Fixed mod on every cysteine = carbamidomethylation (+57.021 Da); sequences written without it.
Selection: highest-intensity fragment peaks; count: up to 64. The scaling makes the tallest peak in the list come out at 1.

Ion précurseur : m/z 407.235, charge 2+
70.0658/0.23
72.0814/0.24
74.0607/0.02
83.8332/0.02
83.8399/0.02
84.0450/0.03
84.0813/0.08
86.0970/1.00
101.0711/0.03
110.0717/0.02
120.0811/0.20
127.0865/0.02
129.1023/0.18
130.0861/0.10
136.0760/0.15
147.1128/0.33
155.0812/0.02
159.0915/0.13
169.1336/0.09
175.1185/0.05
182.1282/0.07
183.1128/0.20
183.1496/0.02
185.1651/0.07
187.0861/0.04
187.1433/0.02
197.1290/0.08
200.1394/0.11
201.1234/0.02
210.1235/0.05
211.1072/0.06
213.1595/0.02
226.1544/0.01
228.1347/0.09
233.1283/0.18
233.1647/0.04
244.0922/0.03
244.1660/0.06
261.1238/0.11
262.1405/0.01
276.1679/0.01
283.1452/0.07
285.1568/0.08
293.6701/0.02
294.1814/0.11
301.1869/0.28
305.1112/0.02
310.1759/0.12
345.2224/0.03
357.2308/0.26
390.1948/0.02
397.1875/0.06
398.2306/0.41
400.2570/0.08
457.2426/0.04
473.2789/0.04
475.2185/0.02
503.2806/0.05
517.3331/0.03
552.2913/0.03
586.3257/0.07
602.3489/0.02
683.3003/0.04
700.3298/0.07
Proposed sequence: QVWVGPK, probability 0.98
Modifications: none
Theoretical neutral mass: 812.4545 Da
Matched intensity: 44%
Backbone bonds with an ion: 5 of 6
Protein: Bifunctional glutamate/proline--tRNA ligase (PSYICH_LOCUS12295, A0A9P0GDY6)
Position in protein: 550-556
Organism: Psylliodes chrysocephalus
Observed mass: 812.455 Da
Fragment annotation: 147.1128 [y1] | 244.1660 [y2] | 301.1869 [y3] | 400.2570 [y4] | 293.6701 [y5(2+)] | 228.1347 [b2] | 129.1023 [y1-H2O] | 130.0861 [y1-NH3] | 226.1544 [y2-H2O] | 285.1568 [y5-NH3(2+)] | 210.1235 [b2-H2O] | 211.1072 [b2-NH3] | 397.1875 [b3-NH3] | 552.2913 [b5-H2O] | 101.0711 [a1] | 200.1394 [a2] | 398.2306 [p-H2O(2+)] | 70.0658 [P immonium] | 72.0814 [V immonium] | 84.0450 [Q-NH3 immonium] | 84.0813 [K-NH3 immonium] | 159.0915 [W immonium]

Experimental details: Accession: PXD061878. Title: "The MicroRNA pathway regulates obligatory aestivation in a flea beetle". The analysed material came from Psylliodes chrysocephalus. Experimental condition: material: whole body, adult females (pool of 4). Protein cleavage by trypsin. Mass spectrometer: Q Exactive. Fragmentation method: HCD.